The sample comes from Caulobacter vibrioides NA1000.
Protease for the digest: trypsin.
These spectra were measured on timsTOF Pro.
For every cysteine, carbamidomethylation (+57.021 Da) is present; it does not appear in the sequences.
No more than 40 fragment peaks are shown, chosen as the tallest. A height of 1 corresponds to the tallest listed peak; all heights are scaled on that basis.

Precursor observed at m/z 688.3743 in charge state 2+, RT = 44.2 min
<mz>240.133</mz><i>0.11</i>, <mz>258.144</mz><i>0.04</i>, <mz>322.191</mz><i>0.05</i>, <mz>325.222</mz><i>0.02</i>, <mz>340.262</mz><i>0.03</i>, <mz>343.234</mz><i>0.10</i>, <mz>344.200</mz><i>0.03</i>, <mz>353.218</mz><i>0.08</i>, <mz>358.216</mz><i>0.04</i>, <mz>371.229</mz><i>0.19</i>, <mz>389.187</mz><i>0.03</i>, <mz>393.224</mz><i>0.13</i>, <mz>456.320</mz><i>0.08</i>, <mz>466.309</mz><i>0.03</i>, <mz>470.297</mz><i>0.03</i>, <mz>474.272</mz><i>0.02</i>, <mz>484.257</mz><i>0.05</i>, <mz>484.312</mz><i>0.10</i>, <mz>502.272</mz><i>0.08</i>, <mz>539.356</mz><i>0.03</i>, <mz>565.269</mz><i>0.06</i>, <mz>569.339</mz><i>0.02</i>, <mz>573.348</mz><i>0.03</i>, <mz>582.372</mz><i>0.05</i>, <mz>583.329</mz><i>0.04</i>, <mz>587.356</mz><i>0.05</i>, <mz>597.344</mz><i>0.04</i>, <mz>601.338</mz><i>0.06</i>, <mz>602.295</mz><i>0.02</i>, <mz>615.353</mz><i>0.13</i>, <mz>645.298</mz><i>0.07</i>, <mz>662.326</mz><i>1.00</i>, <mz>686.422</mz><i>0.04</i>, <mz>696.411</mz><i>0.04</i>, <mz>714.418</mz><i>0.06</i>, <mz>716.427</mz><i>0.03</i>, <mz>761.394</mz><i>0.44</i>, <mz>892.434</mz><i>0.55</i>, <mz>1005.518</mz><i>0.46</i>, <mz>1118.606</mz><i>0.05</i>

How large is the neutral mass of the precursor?
1374.734 Da, i.e. (m/z − 1.00728) × 2.

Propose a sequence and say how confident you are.
GSLILMVPGDAFR (99%)

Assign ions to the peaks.
662.326 → y_6
892.434 → y_8
1005.518 → y_9
761.394 → y_7
371.229 → b_4
615.353 → b_6
393.224 → y_3
240.133 → b_3-H2O
343.234 → a_4
484.312 → b_5
456.320 → a_5
353.218 → b_4-H2O
645.298 → y_6-NH3
565.269 → y_5
714.418 → b_7
322.191 → y_2
1118.606 → y_10
587.356 → a_6
597.344 → b_6-H2O
258.144 → b_3
686.422 → a_7
696.411 → b_7-H2O
358.216 → int. ILM
344.200 → int. LMV

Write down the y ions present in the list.
y2, y3, y5, y6, y7, y8, y9 and y10.